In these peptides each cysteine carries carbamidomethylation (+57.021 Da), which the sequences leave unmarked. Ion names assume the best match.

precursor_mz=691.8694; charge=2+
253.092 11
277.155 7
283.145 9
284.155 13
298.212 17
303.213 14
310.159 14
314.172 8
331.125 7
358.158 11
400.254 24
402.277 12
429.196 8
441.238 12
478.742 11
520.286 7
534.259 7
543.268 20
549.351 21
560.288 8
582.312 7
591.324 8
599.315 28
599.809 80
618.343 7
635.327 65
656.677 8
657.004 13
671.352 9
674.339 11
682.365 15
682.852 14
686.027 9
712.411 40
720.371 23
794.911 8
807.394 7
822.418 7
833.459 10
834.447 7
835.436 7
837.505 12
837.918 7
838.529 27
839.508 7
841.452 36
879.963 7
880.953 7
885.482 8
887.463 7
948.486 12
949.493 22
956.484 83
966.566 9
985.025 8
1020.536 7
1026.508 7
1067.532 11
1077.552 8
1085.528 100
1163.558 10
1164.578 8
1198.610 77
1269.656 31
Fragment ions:
* 303.213 = y2 +KR
* 402.277 = y3 +V
* 549.351 = y4 +F
* 712.411 = y5 +Y
* 841.452 = y6 +E
* 956.484 = y7 +D
* 478.742 = y7++
* 1085.528 = y8 +E
* 543.268 = y8++
* 1198.610 = y9 +L
* 599.809 = y9++
* 1269.656 = y10 +A
* 635.327 = y10++
* 298.212 = b3 +IAL
* 534.259 = y8-H2O++
* 314.172 = int ALE
* 358.158 = int LED
* 429.196 = int ALED
Sequence: IALEDEYFVKR - 0.99
Elemental formula: C64H99N15O19
Theoretical neutral mass: 1381.7242 Da
Intensity explained: 56%
Bonds covered: 9 of 10

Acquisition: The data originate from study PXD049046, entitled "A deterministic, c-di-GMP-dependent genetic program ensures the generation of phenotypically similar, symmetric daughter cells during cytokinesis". Source species: Myxococcus xanthus. Recorded for this sample: material: cells; treatment: biotin 100 µM and cephalexin 35 µg/ml; time: 4 h; medium: 1% CTT liquid medium; extract: streptavidin enrichment of biotinylated proteins, on-bead tryptic digest. Enzymatic digestion was performed using trypsin. Measured on Orbitrap Exploris 480 (HCD).